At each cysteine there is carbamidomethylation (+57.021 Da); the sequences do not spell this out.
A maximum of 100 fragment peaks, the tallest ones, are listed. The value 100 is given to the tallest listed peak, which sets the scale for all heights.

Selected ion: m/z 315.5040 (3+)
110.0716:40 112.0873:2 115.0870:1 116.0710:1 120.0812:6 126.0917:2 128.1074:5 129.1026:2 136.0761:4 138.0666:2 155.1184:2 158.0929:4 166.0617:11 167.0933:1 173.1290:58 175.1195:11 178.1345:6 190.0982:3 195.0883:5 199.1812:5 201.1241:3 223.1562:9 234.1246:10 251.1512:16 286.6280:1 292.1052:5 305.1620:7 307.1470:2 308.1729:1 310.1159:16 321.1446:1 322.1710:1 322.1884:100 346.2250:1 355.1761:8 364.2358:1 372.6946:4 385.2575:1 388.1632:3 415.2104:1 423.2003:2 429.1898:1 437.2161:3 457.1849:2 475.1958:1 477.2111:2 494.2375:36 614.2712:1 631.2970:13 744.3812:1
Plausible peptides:
1. SLLHGDFR (prob. 99%)
PTMs: none | Elemental formula: C42H65N13O12 | Calculated mass: 943.4876 Da | Precursor mass error: +2.8 ppm | Intensity explained: 81% | Bonds covered: 6 of 7 | Measured neutral mass: 943.490 Da
Peak annotations:
immonium H: 110.0716
immonium R-NH3: 112.0873
immonium F: 120.0812
y1-NH3+: 158.0929
int HG-CO: 167.0933
a2+: 173.1290
y1+: 175.1195
int HG: 195.0883
b2+: 201.1241
int LH-CO: 223.1562
int LH: 251.1512
y2-NH3+: 305.1620
y5-H2O++: 307.1470
int LHG: 308.1729
int HGD: 310.1159
y2+: 322.1884
int LLH: 364.2358
y6++: 372.6946
int LHGD: 423.2003
y3+: 437.2161
int HGDF: 457.1849
y4-NH3+: 477.2111
y4+: 494.2375
y5-NH3+: 614.2712
y5+: 631.2970
y6+: 744.3812

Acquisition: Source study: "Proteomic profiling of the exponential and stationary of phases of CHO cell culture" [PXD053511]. Species: Cricetulus griseus. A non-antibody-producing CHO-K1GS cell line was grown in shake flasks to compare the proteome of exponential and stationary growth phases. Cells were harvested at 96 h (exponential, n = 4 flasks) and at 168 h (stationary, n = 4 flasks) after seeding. Experimental condition: strain: CHO-K1GS (non-antibody producing); material: cell pellet; medium: CD FortiCHO with 4 mM L-glutamine; treatment: cycloheximide before harvest; dose: 100 µg/ml for 5 min; time: 96 h (exponential phase). The peptides result from digestion with trypsin. The instrument in this experiment was Orbitrap Eclipse; ions were fragmented by HCD.